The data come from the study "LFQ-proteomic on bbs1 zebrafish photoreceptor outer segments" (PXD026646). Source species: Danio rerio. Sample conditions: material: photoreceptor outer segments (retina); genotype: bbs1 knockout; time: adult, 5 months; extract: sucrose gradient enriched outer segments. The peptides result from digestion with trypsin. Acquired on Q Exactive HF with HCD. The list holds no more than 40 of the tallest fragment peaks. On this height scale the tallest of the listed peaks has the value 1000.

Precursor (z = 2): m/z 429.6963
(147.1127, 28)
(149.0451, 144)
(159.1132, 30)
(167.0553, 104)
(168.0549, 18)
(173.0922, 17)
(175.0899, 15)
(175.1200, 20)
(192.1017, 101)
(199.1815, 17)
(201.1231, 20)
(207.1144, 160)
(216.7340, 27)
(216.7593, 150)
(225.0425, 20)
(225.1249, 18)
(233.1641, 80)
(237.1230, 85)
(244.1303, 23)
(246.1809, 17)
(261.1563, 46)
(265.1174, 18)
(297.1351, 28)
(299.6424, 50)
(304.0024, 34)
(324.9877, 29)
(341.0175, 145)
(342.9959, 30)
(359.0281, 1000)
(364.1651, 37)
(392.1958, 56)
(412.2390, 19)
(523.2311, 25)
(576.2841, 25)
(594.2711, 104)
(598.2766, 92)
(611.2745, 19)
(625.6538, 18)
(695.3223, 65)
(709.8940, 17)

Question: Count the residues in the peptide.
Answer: It contains 7 residues.

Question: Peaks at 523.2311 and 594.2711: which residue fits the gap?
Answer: The interval measures 71.0400 and matches alanine (A), residue mass 71.0371.

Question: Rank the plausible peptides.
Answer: YTAMMNK
Estimated confidence: 0.99
Also possible: none

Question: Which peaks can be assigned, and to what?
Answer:
- y1, 147.11
- y2, 261.16
- y3, 392.20
- y4, 523.23
- y5, 594.27
- y6, 695.32
- b2, 265.12
- y2-17, 244.13
- a2, 237.12